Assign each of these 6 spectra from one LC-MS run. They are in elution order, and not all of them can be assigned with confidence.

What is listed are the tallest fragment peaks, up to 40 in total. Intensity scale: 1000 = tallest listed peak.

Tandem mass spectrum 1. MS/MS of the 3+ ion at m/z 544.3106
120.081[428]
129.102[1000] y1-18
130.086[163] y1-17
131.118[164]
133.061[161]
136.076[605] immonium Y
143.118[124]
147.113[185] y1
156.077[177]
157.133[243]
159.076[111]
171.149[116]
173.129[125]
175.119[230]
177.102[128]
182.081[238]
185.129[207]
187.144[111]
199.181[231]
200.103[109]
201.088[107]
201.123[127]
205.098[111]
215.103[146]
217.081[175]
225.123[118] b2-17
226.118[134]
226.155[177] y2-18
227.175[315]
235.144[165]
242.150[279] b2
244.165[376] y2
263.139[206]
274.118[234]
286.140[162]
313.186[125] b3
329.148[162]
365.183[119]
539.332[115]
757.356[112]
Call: IQALLDKYNAEKPK
Match probability: 0.90
Monoisotopic mass: 1629.9090 Da | Intensity explained: 36% | Protein match: Catalase (Cat, P24270) | Taxon: Mus musculus | Observed mass: 1629.910 Da

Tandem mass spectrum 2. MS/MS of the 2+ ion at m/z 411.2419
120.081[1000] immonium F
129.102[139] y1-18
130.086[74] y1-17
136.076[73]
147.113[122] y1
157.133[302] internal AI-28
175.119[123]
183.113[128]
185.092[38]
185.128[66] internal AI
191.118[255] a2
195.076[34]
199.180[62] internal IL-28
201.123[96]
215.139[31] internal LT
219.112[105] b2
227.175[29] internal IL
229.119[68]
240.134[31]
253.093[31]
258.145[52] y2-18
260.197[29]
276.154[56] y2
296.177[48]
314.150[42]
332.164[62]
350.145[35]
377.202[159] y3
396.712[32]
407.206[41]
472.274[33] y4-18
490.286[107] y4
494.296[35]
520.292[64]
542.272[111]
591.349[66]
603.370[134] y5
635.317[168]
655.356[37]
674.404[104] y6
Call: FAILTEK
Match probability: 0.99
Monoisotopic mass: 820.4695 Da | Intensity explained: 67% | Protein match: Electron transfer flavoprotein-ubiquinone oxidoreductase, mitochondrial (Etfdh, Q921G7) | Taxon: Mus musculus | Observed mass: 820.469 Da

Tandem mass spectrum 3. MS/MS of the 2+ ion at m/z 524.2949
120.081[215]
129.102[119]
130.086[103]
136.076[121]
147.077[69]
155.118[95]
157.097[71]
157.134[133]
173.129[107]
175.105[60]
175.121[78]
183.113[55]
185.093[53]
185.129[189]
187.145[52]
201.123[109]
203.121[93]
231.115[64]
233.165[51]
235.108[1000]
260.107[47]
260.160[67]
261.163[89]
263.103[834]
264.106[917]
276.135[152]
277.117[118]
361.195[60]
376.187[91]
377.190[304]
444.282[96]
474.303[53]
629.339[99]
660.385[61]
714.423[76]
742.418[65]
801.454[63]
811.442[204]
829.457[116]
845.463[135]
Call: no confident match
Observed mass: 1046.575 Da

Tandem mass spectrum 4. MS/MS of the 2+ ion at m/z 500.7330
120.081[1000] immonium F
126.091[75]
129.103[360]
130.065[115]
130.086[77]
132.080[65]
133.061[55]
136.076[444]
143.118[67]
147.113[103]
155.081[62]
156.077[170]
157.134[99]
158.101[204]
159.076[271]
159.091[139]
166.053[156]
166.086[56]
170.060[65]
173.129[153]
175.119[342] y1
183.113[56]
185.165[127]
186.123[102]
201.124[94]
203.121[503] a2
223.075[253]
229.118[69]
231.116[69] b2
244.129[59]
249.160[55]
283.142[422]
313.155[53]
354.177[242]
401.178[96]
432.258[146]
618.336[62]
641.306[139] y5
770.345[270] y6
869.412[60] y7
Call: MVEGFFDR
Match probability: 0.98
Monoisotopic mass: 999.4484 Da | Intensity explained: 34% | Protein match: Glutamate dehydrogenase 1, mitochondrial (Glud1, P26443) | Taxon: Mus musculus | Observed mass: 999.451 Da

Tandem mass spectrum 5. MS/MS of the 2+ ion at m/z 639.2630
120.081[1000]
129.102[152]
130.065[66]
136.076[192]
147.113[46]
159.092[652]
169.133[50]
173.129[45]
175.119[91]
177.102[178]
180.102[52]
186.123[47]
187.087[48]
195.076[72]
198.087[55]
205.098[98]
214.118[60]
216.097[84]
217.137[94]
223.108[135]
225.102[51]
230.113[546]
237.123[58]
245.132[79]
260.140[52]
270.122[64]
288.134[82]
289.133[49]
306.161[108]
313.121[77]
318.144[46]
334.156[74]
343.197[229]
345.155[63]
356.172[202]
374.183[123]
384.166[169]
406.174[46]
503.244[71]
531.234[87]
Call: unassigned
Observed mass: 1276.511 Da

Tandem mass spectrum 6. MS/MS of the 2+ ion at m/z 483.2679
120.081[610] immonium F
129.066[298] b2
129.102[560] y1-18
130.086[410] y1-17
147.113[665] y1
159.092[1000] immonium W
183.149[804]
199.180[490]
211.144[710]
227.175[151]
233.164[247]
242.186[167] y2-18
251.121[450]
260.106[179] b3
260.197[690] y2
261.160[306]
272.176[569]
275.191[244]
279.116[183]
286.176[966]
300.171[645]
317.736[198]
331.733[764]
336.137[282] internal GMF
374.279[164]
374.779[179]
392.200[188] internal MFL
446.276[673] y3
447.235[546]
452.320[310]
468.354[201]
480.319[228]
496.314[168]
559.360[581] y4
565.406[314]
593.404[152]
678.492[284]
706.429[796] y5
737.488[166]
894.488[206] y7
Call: AGMFLWIK
Match probability: 0.99
Monoisotopic mass: 964.5204 Da | Intensity explained: 44% | Protein match: Kynurenine/alpha-aminoadipate aminotransferase, mitochondrial (Aadat, Q9WVM8) | Taxon: Mus musculus | Observed mass: 964.521 Da

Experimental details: The sample under study is from Mus musculus. The protein sample was treated with trypsin for digestion. For these measurements the instrument was Q Exactive HF and fragmentation was done by HCD.